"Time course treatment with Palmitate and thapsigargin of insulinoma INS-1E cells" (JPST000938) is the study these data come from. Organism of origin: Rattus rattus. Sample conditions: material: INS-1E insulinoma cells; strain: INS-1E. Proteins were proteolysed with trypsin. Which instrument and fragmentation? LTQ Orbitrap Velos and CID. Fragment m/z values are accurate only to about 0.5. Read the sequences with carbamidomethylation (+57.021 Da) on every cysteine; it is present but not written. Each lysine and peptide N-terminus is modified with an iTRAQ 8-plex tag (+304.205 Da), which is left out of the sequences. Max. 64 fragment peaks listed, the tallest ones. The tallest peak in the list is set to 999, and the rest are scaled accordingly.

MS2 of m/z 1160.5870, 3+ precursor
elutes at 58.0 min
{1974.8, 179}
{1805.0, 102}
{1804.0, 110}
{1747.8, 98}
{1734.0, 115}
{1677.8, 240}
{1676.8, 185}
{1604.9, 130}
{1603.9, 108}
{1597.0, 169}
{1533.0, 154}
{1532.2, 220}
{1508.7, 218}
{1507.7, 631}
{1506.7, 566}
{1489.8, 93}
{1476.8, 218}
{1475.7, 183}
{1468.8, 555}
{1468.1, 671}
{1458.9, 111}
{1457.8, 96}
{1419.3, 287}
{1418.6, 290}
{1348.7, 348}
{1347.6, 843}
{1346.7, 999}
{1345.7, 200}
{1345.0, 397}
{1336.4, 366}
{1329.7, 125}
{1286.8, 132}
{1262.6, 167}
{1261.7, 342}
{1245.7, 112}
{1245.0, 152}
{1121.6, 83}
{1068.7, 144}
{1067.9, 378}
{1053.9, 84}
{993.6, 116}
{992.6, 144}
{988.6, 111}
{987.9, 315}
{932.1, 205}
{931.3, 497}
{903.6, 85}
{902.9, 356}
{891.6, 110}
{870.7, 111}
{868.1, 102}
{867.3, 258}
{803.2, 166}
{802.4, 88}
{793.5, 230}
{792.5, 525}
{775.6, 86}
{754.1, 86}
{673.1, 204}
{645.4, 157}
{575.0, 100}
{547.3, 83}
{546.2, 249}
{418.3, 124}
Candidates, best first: {"LSHLDYDITLQEAGLCPQETVFVQERN": "confident"}
Modifications: only the fixed ones
Molecular formula: C145[13C]7H239N40[15N]O50S
Calculated monoisotopic mass: 3478.7345 Da
Precursor error: +1.3 ppm
Backbone bonds with an ion: 15 of 26
Neutral mass: 3478.739 Da
What each peak is:
{1974.8, 179} [none]
{1805.0, 102} [b13+i]
{1804.0, 110} [b13]
{1747.8, 98} [y15]
{1734.0, 115} [none]
{1677.8, 240} [y14+i]
{1676.8, 185} [y14]
{1604.9, 130} [b11+i]
{1603.9, 108} [b11]
{1597.0, 169} [none]
{1533.0, 154} [none]
{1532.2, 220} [none]
{1508.7, 218} [none]
{1507.7, 631} [y12+i]
{1506.7, 566} [y12]
{1489.8, 93} [none]
{1476.8, 218} [none]
{1475.7, 183} [b10]
{1468.8, 555} [none]
{1468.1, 671} [b23^2]
{1458.9, 111} [b23-H2O^2]
{1457.8, 96} [b10-H2O]
{1419.3, 287} [none]
{1418.6, 290} [b22^2]
{1348.7, 348} [none]
{1347.6, 843} [y11+i]
{1346.7, 999} [y11]
{1345.7, 200} [none]
{1345.0, 397} [b21^2]
{1336.4, 366} [none]
{1329.7, 125} [y11-NH3]
{1286.8, 132} [none]
{1262.6, 167} [b8+i]
{1261.7, 342} [b8]
{1245.7, 112} [none]
{1245.0, 152} [b19^2]
{1121.6, 83} [y9]
{1068.7, 144} [none]
{1067.9, 378} [b16^2]
{1053.9, 84} [none]
{993.6, 116} [none]
{992.6, 144} [y8 or y25^3]
{988.6, 111} [none]
{987.9, 315} [b15^2]
{932.1, 205} [none]
{931.3, 497} [b14^2]
{903.6, 85} [none]
{902.9, 356} [b13^2]
{891.6, 110} [y7]
{870.7, 111} [none]
{868.1, 102} [none]
{867.3, 258} [b12^2]
{803.2, 166} [none]
{802.4, 88} [b11^2 or y13-NH3^2]
{793.5, 230} [y6+i]
{792.5, 525} [y6]
{775.6, 86} [none]
{754.1, 86} [y12^2]
{673.1, 204} [none]
{645.4, 157} [y5]
{575.0, 100} [b7^2]
{547.3, 83} [y4+i]
{546.2, 249} [y4]
{418.3, 124} [b1 or y3]